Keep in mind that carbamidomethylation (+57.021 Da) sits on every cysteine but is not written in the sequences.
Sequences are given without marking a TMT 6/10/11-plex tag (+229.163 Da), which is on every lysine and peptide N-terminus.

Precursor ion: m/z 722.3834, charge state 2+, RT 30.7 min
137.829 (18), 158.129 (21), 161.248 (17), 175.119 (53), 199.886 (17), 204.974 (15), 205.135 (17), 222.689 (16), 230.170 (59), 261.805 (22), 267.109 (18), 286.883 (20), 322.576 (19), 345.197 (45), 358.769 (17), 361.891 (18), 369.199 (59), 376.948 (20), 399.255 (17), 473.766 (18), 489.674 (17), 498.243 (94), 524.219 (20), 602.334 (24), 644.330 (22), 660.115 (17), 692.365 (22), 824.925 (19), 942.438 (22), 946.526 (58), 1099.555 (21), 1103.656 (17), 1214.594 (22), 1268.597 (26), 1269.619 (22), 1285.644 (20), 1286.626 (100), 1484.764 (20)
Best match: DEKDEHGR (high, 90%)
Molecular formula: C54[13C]8H100N16[15N]2O21
Calculated mass: 1442.7520 Da
Bonds covered: 4 of 7
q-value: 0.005
Protein: Heterogeneous nuclear ribonucleoprotein U-like protein 2 (HNRNPUL2, Q1KMD3)
Precursor neutral mass: 1442.752 Da
Explained peaks:
m/z 498.243: y4
m/z 369.199: y3
m/z 230.170: whole tag
m/z 946.526: b4
m/z 175.119: y1
m/z 345.197: b1
m/z 602.334: int EKD
m/z 473.766: b4++

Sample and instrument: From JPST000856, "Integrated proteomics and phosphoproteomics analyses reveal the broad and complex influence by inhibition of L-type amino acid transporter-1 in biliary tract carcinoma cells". Sample from Homo sapiens. Recorded for this sample: strain: KKU-213; material: biliary tract cancer cells; extract: whole proteome. The digestion used trypsin. The instrument was Q Exactive.